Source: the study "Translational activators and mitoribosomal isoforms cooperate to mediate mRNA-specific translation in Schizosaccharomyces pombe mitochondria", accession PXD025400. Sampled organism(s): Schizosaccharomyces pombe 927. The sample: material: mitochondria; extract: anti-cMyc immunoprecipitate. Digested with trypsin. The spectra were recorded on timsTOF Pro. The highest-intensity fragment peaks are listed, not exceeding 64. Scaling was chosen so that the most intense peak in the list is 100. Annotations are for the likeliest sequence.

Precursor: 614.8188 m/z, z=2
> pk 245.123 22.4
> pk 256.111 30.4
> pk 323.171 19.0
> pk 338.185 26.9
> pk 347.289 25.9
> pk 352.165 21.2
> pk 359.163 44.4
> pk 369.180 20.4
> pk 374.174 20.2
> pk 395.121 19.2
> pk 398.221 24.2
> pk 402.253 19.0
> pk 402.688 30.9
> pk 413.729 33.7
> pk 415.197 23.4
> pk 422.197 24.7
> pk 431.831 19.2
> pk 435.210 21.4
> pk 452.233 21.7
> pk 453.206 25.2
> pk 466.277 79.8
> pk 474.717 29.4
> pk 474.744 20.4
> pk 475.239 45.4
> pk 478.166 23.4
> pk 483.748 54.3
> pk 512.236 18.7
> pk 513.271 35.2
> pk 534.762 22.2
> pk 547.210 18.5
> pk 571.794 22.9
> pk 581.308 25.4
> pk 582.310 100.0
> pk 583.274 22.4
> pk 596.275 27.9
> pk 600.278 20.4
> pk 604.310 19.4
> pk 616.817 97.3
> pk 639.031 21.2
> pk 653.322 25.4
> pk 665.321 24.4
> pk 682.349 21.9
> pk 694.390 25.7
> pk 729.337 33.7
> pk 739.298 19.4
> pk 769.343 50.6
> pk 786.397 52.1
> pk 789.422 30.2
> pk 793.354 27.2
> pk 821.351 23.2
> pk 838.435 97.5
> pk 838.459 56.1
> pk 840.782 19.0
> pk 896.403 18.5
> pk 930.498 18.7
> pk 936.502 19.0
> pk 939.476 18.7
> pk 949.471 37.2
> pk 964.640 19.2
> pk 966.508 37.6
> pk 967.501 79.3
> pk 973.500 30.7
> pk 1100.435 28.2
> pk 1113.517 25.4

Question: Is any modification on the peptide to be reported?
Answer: The answer is no.

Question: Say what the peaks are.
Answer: y3 (466.277), y4 (581.308), y5 (694.390), y7 (838.435), y8 (966.508), y8++ (483.748), y8-NH3 (949.471), y8-H2O++ (474.744), y8-NH3++ (475.239), b3-NH3 (374.174)

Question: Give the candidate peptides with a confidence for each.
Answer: YVQGSLDYRK
Match confidence: 99%

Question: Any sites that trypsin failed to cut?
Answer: 1 missed, following R9.

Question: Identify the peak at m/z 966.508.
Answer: The signal at m/z 966.508 corresponds to y8, namely the last 8 residues (QGSLDYRK), charge 1+.

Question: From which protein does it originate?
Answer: Probable catechol O-methyltransferase 2 (SPBPB21E7.04c, Q8NKC1), residues 224 to 233.